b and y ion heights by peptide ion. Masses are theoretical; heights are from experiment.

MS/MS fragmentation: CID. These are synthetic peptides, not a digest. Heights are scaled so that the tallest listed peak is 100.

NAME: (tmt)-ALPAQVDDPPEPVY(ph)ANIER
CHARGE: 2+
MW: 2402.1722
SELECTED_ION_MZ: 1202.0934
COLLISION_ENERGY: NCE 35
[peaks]
m/z 414.291 I 3 id b2
m/z 582.381 I 1 id b4
m/z 710.440 I 2 id b5
m/z 809.508 I 2 id b6
m/z 924.535 I 10 id b7
m/z 1039.562 I 100 id b8
m/z 1041.476 I 10 id y8
m/z 1051.993 I 1 id y18++
m/z 1136.615 I 2 id b9
m/z 1170.519 I 10 id y9
m/z 1267.572 I 12 id y10
m/z 1362.710 I 3 id b11
m/z 1364.625 I 77 id y11
m/z 1479.652 I 3 id y12
m/z 1989.895 I 1 id y17

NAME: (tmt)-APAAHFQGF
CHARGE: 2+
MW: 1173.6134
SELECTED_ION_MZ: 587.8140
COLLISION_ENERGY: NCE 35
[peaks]
m/z 301.207 I 5 id b1
m/z 339.200 I 34 id b5++
m/z 351.166 I 4 id y3
m/z 398.260 I 3 id b2
m/z 412.734 I 32 id b6++
m/z 469.297 I 4 id b3
m/z 476.764 I 100 id b7++
m/z 498.235 I 6 id y4
m/z 505.274 I 28 id b8++
m/z 540.334 I 27 id b4
m/z 635.294 I 5 id y5
m/z 677.393 I 31 id b5
m/z 706.331 I 1 id y6
m/z 824.462 I 22 id b6
m/z 874.421 I 4 id y8

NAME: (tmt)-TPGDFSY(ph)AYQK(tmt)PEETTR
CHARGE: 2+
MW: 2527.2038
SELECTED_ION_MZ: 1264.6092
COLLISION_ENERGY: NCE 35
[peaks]
m/z 377.214 I 3 id y3
m/z 428.271 I 1 id b2
m/z 485.292 I 3 id b3
m/z 506.257 I 10 id y4
m/z 600.319 I 58 id b4
m/z 635.299 I 2 id y5
m/z 690.870 I 1 id y9++
m/z 732.352 I 52 id y6
m/z 747.387 I 6 id b5
m/z 834.419 I 3 id b6
m/z 891.419 I 1 id y12++
m/z 898.937 I 2 id b11++
m/z 947.463 I 2 id b12++
m/z 964.953 I 25 id y13++
m/z 1022.467 I 4 id y14++
m/z 1050.978 I 38 id y15++
m/z 1076.506 I 2 id b14++
m/z 1077.449 I 4 id b7
m/z 1089.610 I 25 id y7
m/z 1099.504 I 100 id y16++
m/z 1127.030 I 1 id b15++
m/z 1148.486 I 8 id b8
m/z 1177.553 I 9 id b16++
m/z 1217.669 I 24 id y8
m/z 1311.550 I 6 id b9
m/z 1380.732 I 12 id y9
m/z 1439.608 I 11 id b10
m/z 1451.769 I 11 id y10
m/z 1694.799 I 2 id y11
m/z 1781.831 I 5 id y12
m/z 1796.866 I 22 id b11
m/z 1893.919 I 1 id b12
m/z 1928.899 I 48 id y13

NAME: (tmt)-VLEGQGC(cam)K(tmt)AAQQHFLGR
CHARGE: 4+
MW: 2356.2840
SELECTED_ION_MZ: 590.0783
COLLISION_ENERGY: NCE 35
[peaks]
m/z 175.119 I 2 id y1
m/z 232.140 I 9 id y2
m/z 295.828 I 1 id y7+++
m/z 315.180 I 30 id y5++
m/z 319.507 I 1 id y8+++
m/z 329.239 I 12 id b1
m/z 343.186 I 3 id y9+++
m/z 345.224 I 32 id y3
m/z 442.323 I 27 id b2
m/z 443.238 I 15 id y7++
m/z 462.272 I 14 id y10+++
m/z 478.757 I 12 id y8++
m/z 492.293 I 100 id y4
m/z 514.275 I 8 id y9++
m/z 515.615 I 4 id y11+++
m/z 571.365 I 79 id b3
m/z 577.309 I 23 id y13+++
m/z 596.316 I 9 id y14+++
m/z 622.673 I 55 id b13+++
m/z 628.387 I 23 id b4
m/z 629.352 I 85 id y5
m/z 639.330 I 7 id y15+++
m/z 665.881 I 41 id b8++
m/z 671.696 I 40 id b14+++
m/z 677.025 I 19 id y16+++
m/z 692.904 I 23 id y10++
m/z 701.400 I 62 id b9++
m/z 709.391 I 22 id b15+++
m/z 728.398 I 29 id b16+++
m/z 736.918 I 75 id b10++
m/z 756.445 I 22 id b5
m/z 757.410 I 45 id y6
m/z 772.919 I 15 id y11++
m/z 800.948 I 100 id b11++
m/z 813.467 I 8 id b6
m/z 864.977 I 79 id b12++
m/z 885.469 I 20 id y7
m/z 893.970 I 4 id y14++
m/z 933.506 I 2 id b13++
m/z 956.506 I 10 id y8
m/z 958.492 I 3 id y15++
m/z 973.497 I 2 id b7
m/z 1027.543 I 5 id y9